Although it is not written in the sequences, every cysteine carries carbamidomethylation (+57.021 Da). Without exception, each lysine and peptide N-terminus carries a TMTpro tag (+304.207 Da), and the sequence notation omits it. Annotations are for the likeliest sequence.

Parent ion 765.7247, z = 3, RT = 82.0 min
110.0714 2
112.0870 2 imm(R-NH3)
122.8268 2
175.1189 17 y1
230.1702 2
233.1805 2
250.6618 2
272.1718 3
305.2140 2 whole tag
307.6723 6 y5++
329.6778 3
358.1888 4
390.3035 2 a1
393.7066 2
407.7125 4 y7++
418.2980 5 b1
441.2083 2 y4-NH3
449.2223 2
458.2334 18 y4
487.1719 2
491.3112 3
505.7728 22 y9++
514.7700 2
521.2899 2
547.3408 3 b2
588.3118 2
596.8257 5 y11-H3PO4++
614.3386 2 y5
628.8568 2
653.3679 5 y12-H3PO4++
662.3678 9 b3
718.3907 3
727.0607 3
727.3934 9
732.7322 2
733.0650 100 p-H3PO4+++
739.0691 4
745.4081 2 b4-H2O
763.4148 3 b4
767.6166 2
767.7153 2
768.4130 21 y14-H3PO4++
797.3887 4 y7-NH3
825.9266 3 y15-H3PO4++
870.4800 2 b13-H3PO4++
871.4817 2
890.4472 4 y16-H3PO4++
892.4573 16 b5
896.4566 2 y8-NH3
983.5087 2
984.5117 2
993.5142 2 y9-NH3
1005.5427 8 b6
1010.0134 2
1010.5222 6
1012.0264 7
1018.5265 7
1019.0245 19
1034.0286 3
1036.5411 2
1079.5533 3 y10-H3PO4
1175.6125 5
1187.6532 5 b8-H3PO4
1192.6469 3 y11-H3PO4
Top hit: IEDTEIIS[Phospho]PVAERPGER (prob. 99%)
PTMs: phosphorylation on S8; Molecular formula: C89[13C]7H161N24[15N]2O36P; Calculated monoisotopic mass: 2294.1480 Da; Precursor mass error: +1.9 ppm; Backbone bonds with an ion: 11 of 16; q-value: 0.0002; Organism: Mus musculus; Precursor neutral mass: 2294.152 Da

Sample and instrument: Taxonomy: Mus musculus. The sample: material: whole brain; time: postnatal day 21; extract: phosphopeptide immunoaffinity enrichment. Peptides were produced with trypsin as the protease. MS instrument: Orbitrap Fusion | fragmentation: HCD.